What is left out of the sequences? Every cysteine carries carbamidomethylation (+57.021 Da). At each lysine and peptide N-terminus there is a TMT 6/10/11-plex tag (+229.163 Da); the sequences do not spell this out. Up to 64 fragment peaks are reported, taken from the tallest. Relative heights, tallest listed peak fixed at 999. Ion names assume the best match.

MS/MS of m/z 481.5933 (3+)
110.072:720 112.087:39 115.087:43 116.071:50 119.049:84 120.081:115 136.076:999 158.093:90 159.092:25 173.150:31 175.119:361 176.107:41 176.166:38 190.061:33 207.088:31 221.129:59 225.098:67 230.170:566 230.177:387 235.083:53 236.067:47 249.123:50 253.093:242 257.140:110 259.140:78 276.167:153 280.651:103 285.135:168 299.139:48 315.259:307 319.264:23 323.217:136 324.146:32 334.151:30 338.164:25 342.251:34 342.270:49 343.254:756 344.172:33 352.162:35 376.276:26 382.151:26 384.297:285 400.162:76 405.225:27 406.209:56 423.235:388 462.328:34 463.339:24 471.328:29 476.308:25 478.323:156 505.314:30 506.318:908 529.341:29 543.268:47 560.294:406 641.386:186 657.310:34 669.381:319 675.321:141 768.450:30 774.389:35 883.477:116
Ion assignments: 110.072 is immonium H | 112.087 is immonium R-NH3 | 120.081 is immonium F | 136.076 is immonium Y | 158.093 is y1-NH3 | 175.119 is y1 | 221.129 is int(FT-CO) | 225.098 is int(DH-CO) | 230.170 is cleaved tag | 249.123 is int(FT) | 253.093 is int(DH) | 257.140 is int(HF-CO) | 259.140 is y2-NH3 | 276.167 is y2 | 280.651 is y4 2+ | 285.135 is int(HF) | 315.259 is a1 | 338.164 is y5 2+ | 343.254 is b1 | 352.162 is int(VDH) | 400.162 is int(DHF) | 405.225 is y3-H2O | 406.209 is y3-NH3 | 423.235 is y3 | 478.323 is a2 | 506.318 is b2 | 543.268 is y4-NH3 | 560.294 is y4 | 641.386 is a3 | 657.310 is y5-H2O | 669.381 is b3 | 675.321 is y5 | 768.450 is b4 | 774.389 is y6 | 883.477 is b5
First choice: IYYVDHFTR [confident]
Intensity explained: 82%; Bonds covered: 8 of 8; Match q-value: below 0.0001; Precursor neutral mass: 1441.758 Da; Order not shown by the fragments: none

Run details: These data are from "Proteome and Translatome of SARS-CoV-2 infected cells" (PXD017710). Sampled organism(s): Homo sapiens. Experimental condition: run type: fraction series; material: cells; fraction: 7. Proteins were proteolysed with trypsin. The peptide ions were fragmented by HCD; the mass spectrometer was Q Exactive HF.